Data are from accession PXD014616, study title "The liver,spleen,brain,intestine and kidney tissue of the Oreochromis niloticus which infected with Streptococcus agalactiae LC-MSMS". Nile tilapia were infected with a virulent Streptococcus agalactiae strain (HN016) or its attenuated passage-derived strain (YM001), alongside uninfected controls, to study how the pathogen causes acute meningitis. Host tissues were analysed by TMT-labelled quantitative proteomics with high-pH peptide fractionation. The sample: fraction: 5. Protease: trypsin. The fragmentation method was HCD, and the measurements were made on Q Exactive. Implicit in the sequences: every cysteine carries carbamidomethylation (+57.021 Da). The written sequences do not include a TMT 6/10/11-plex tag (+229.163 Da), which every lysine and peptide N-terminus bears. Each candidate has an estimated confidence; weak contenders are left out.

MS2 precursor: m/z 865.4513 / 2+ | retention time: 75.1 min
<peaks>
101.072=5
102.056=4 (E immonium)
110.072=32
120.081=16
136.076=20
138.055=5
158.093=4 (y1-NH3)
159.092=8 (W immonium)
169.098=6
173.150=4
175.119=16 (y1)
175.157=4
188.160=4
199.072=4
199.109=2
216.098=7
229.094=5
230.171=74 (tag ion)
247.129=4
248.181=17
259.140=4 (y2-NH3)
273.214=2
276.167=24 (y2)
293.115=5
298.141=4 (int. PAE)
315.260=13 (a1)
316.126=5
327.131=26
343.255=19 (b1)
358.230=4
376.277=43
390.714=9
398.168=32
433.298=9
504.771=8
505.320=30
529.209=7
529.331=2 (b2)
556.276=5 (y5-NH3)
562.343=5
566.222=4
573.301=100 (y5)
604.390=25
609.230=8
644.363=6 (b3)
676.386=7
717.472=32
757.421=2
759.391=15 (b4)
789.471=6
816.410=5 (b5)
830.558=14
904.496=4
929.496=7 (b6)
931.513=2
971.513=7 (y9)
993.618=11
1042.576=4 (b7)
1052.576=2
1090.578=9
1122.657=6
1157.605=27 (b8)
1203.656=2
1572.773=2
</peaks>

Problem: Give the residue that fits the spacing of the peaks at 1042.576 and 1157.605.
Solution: The two peaks differ by 115.029; this matches aspartate (D), residue mass 115.027.

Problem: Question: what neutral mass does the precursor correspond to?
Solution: That works out to 1728.888 Da: (m/z − 1.00728) × 2.

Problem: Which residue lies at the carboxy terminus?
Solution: Arginine (R)

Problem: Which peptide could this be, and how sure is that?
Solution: LWDDGIIDPAETR (99%)

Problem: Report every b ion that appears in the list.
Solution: b1, b2, b3, b4, b5, b6, b7 and b8.

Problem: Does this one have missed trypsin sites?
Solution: Count: 0.